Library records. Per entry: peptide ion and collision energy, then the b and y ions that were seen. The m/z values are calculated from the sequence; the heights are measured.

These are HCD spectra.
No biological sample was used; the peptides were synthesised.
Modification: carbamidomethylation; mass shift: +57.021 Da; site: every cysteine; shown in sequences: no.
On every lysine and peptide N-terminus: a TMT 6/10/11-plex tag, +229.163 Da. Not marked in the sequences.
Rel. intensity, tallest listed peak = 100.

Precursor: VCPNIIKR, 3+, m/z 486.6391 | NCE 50
175.119=100 <y1>
329.239=76 <b1>
485.324=5 <y6++>
489.269=86 <b2>
532.377=5 <y2>
565.339=2 <y7++>
586.322=2 <b3>
700.365=38 <b4>
813.449=5 <b5>
969.641=7 <y6>
1129.671=5 <y7>

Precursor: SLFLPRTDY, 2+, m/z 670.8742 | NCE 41
182.081=6 <y1>
297.108=4 <y2>
317.202=26 <b1>
398.156=1 <y3>
430.286=44 <b2>
472.300=9 <b6++>
522.824=3 <b7++>
554.257=1 <y4>
577.355=100 <b3>
580.337=18 <b8++>
651.310=16 <y5>
690.439=52 <b4>
764.394=6 <y6>
787.492=4 <b5>
911.462=10 <y7>
1024.546=11 <y8>

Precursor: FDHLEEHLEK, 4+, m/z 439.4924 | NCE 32
309.705=3 <y3++>
315.166=26 <b3++>
371.708=7 <b4++>
376.276=52 <y1>
377.239=3 <b1>
378.234=20 <y4++>
379.856=9 <b7+++>
421.901=4 <y8+++>
436.229=22 <b5++>
442.756=6 <y5++>
460.565=3 <b9+++>
492.266=66 <b2>
500.750=34 <b6++>
505.318=100 <y2>
507.277=12 <y6++>
563.819=20 <y7++>
569.280=27 <b7++>
618.402=33 <y3>
629.324=31 <b3>
632.348=1 <y8++>
690.343=1 <b9++>
742.409=6 <b4>
755.461=3 <y4>
871.451=10 <b5>
884.504=1 <y5>
1000.494=24 <b6>

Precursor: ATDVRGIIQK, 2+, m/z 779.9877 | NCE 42
301.207=29 <b1>
376.276=90 <y1>
402.255=15 <b2>
504.334=31 <y2>
517.282=100 <b3>
521.850=95 <y7++>
579.364=9 <y8++>
616.350=17 <b4>
617.418=21 <y3>
772.451=22 <b5>
787.524=30 <y5>
1042.693=27 <y7>

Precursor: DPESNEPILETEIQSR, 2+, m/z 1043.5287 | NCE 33
175.119=7 <y1>
262.151=5 <y2>
345.197=100 <b1>
390.210=6 <y3>
503.294=11 <y4>
571.292=11 <b3>
632.336=4 <y5>
658.325=5 <b4>
733.384=12 <y6>
772.367=9 <b5>
862.427=8 <y7>
871.434=4 <y15++>
901.410=28 <b6>
975.511=7 <y8>
1111.547=8 <b8>
1185.647=24 <y10>
1224.631=4 <b9>
1353.674=4 <b10>
1515.765=2 <y13>
1741.860=8 <y15>

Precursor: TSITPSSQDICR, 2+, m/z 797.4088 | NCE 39
175.119=48 <y1>
331.218=41 <b1>
335.150=17 <y2>
418.250=68 <b2>
448.234=100 <y3>
531.334=45 <b3>
563.261=8 <y4>
632.382=62 <b4>
691.319=2 <y5>
778.351=5 <y6>
816.466=7 <b6>
865.383=4 <y7>
962.436=31 <y8>
1031.557=2 <b8>
1063.484=11 <y9>
1146.584=16 <b9>
1176.568=6 <y10>
1259.668=1 <b10>
1263.600=11 <y11>
1419.699=3 <b11>

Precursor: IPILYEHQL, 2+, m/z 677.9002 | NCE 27
260.160=9 <y2>
343.254=28 <b1>
397.219=16 <y3>
526.262=5 <y4>
548.324=39 <b7++>
553.391=4 <b3>
612.353=100 <b8++>
666.475=9 <b4>
689.325=3 <y5>
802.409=1 <y6>
829.539=7 <b5>
958.581=27 <b6>
1012.546=14 <y8>
1095.640=11 <b7>

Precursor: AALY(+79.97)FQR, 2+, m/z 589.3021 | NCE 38
175.119=100 <y1>
301.207=53 <b1>
303.178=12 <y2>
372.244=52 <b2>
450.246=9 <y3>
485.328=89 <b3>
693.276=9 <y4>
728.358=90 <b4>
806.360=16 <y5>
875.427=29 <b5>
877.397=34 <y6>
1003.485=32 <b6>

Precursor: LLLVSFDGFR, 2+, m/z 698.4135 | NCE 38
175.119=23 <y1>
322.187=1 <y2>
343.254=37 <b1>
379.209=100 <y3>
456.338=33 <b2>
494.236=2 <y4>
569.422=31 <b3>
641.304=2 <y5>
668.491=21 <b4>
728.336=7 <y6>
755.523=11 <b5>
827.405=9 <y7>
902.591=1 <b6>
940.489=11 <y8>
1017.618=16 <b7>
1053.573=17 <y9>
1074.640=5 <b8>
1221.708=3 <b9>

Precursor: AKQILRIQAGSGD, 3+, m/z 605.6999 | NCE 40
134.045=76 <y1>
191.066=100 <y2>
278.098=33 <y3>
301.207=28 <b1>
329.736=26 <b2++>
335.120=7 <y4>
393.766=67 <b3++>
406.157=13 <y5>
450.308=93 <b4++>
506.850=57 <b5++>
534.215=7 <y6>
584.900=22 <b6++>
641.442=26 <b7++>
705.471=24 <b8++>
740.990=13 <b9++>
757.946=15 <y12++>
769.501=28 <b10++>
786.524=4 <b3>
803.401=11 <y8>
841.528=4 <b12++>
916.485=28 <y9>
1029.569=11 <y10>
1157.627=11 <y11>

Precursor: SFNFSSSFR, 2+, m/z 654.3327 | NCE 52
175.119=100 <y1>
292.145=4 <y5++>
317.202=78 <b1>
322.187=12 <y2>
409.219=4 <y3>
464.271=54 <b2>
496.251=5 <y4>
578.314=98 <b3>
583.283=4 <y5>
725.382=13 <b4>
812.414=4 <b5>

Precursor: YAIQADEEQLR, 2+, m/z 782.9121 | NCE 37
175.119=71 <y1>
288.203=13 <y2>
393.234=81 <b1>
416.262=35 <y3>
464.271=100 <b2>
545.304=33 <y4>
577.355=65 <b3>
674.347=96 <y5>
705.413=46 <b4>
776.450=19 <b5>
789.374=12 <y6>
860.411=18 <y7>
891.477=48 <b6>
988.469=21 <y8>
1020.520=20 <b7>
1101.553=20 <y9>
1149.562=16 <b8>
1172.591=30 <y10>
1277.621=7 <b9>
1390.705=11 <b10>